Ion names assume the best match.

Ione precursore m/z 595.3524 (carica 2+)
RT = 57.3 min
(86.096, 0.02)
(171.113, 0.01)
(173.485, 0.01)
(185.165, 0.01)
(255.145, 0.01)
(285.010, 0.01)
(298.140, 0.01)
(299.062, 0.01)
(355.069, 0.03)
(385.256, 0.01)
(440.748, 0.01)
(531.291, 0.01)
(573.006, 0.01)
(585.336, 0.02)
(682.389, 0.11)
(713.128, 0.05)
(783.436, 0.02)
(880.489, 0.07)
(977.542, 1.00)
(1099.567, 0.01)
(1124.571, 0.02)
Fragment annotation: 86.096 (imm L/I), 185.165 (a2), 255.145 (y2-NH3), 298.140 (PAE internal), 385.256 (y3), 440.748 (y8++), 585.336 (y5), 682.389 (y6), 783.436 (y7), 880.489 (y8), 977.542 (y9)
Top hit: LVPPTPAEIPR [almost certain]
Mods: none
Bonds covered: 6 of 10
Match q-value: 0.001
Order not fixed by the main ion series: L1-V2, A7-E8, I9-R11

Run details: The sample material stems from Homo sapiens. Digestion protocol: none (no protease). Run on Orbitrap Fusion.